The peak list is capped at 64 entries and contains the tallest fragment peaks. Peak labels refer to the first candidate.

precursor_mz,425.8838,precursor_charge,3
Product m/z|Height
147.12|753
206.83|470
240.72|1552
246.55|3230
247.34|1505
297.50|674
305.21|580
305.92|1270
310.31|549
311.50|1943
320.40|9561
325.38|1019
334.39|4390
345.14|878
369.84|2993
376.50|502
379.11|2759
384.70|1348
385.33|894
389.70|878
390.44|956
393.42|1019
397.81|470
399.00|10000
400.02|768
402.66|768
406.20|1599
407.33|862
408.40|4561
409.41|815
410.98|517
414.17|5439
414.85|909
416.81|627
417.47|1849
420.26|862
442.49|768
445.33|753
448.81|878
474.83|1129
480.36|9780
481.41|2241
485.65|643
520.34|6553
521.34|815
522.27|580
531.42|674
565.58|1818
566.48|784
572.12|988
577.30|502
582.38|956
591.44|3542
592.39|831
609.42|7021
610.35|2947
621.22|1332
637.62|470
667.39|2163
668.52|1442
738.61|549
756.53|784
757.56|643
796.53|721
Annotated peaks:
y1: 147.12
y3: 393.42
y4: 480.36
y4^2: 240.72
y5: 609.42
y5^2: 305.21
y6: 756.53
b3: 310.31
b5: 520.34
b6: 667.39
b6^2: 334.39
b7: 796.53
b7^2: 399.00
b8^2: 442.49
b10^2: 565.58
b6-18^2: 325.38
parent-18^3: 420.26
y4 13C: 481.41
b5 13C: 521.34
y5 13C: 610.35
Call: DGHPLFESFVK
How sure: 99%
Mods: none
Elemental formula: C60H86N14O17
Calculated mass: 1274.6295 Da
Bond coverage: 6 of 10
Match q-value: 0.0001
Neutral mass: 1274.630 Da
Order not shown by the fragments: D1-H3, P4-L5, F9-V10

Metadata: Organisms in this study: Bathymodiolus thermophilus and Bathymodiolus azoricus. Recorded for this sample: material: gill tissue. Protease for the digest: trypsin. Fragment masses are of low resolution, good to about 0.5 m/z.